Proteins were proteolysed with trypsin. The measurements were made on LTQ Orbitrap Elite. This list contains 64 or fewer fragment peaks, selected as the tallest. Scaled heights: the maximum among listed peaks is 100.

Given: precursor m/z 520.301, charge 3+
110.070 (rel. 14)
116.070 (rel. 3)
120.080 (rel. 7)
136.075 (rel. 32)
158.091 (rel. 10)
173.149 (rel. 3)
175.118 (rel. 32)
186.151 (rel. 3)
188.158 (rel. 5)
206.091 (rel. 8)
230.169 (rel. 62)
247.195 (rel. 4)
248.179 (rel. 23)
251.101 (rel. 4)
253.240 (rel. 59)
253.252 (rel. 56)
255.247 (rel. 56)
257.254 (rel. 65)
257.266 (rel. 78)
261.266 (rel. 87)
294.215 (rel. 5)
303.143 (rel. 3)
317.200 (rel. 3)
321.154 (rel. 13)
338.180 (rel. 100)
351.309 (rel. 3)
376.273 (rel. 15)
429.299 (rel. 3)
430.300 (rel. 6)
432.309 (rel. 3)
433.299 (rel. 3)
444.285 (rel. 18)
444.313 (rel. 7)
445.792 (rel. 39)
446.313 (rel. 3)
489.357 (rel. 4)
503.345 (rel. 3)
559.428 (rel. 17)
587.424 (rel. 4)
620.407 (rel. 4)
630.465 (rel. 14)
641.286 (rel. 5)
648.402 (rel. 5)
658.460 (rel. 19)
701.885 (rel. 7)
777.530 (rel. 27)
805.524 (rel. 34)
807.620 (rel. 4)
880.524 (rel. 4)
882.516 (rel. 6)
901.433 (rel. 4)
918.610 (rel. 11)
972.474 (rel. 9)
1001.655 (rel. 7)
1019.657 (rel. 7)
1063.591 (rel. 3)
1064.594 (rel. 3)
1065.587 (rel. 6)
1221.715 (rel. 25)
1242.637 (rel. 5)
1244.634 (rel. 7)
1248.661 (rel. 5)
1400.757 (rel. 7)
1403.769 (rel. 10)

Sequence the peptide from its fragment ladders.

Precursor m/z 520.301 at 3+ works out to 1557.881 Da neutral mass.

y fragments, read from the C-terminus, starting with one water and one proton (19.018):
y1 175.118: +156.100 = R
y2 338.180: +163.062 = Y
y ion 641.286: +303.106 = residues not identified by this step
y ion 901.433: +260.147 = a gap, perhaps F + L/I
y ion 972.474: +71.041 = A
How far from the last y ion to MH+? 586.41 = K(+229.16) with the terminal +229.16

Reading the b ions from the N-terminus, with a proton (1.007) as the start:
b1 587.424: +586.417 = K(+229.16) with the terminal +229.16
b2 658.460: +71.036 = A
b3 805.524: +147.064 = F
b4 918.610: +113.086 = L/I
b5 1019.657: +101.047 = T
b7 1221.715: +202.058 = a gap, perhaps A + M, or D + S
Delta (MH+ - H2O - last b): 319.16 = a gap, perhaps R + Y

What the steps support is (+229.16)-K(+229.16)AFLT[202.058 Da]YR; they leave the rest open. L stands for leucine or isoleucine, which have the same mass.

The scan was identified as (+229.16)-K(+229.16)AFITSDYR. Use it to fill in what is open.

- SD: calculated 202.059, observed 202.058
Whole peptide: calculated 1557.892 Da, measured 1557.881.

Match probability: 0.99
Fragment matches: 338.18 y2 | 230.17 tag ion | 805.52 b3 | 175.12 y1 | 136.08 Imm-Y | 777.53 a3 | 1221.72 b7 | 658.46 b2 | 559.43 a1 | 630.47 a2 | 321.15 y2-NH3 | 918.61 b4 | 158.09 y1-NH3 | 972.47 y8 | 1019.66 b5 | 1001.66 b5-H2O | 120.08 Imm-F | 641.29 y5 | 294.22 b1^2+ | 901.43 y7 | 587.42 b1